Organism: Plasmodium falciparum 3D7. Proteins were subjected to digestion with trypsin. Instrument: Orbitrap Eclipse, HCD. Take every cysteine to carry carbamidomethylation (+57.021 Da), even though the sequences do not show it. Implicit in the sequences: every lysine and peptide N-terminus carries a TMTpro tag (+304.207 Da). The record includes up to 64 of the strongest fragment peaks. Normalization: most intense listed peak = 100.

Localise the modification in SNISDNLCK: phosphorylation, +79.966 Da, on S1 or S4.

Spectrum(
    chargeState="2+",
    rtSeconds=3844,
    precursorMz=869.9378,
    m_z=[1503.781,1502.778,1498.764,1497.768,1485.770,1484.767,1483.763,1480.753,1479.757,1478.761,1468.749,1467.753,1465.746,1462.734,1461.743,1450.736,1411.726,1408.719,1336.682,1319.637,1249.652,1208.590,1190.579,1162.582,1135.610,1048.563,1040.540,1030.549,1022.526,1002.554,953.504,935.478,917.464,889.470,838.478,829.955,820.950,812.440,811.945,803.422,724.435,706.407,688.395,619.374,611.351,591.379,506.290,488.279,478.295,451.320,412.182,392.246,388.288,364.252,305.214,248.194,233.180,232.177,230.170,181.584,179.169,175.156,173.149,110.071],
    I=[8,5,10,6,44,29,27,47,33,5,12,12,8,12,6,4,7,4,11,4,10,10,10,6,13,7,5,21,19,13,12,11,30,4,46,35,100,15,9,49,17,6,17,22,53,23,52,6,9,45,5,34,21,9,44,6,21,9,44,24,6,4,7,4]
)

Putting the modification on S4 matches b1 at 392.246, b2 at 506.290 and b3 at 619.374; putting it on S1 does not. The site is S4, and the peptide is written SNIS(ph)DNLCK.

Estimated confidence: firm, 99%
Annotated peaks: 305.214 tag ion; 364.252 a1; 392.246 b1; 451.320 y1; 478.295 a2; 488.279 b2-H2O; 506.290 b2; 591.379 a3; 611.351 y2; 619.374 b3; 688.395 b4-H3PO4; 724.435 y3; 803.422 b5-H3PO4; 820.950 precursor-H3PO4²⁺; 838.478 y4; 917.464 b6-H3PO4; 953.504 y5; 1022.526 y6-H3PO4; 1030.549 b7-H3PO4; 1135.610 y7-H3PO4; 1190.579 b8-H3PO4; 1249.652 y8-H3PO4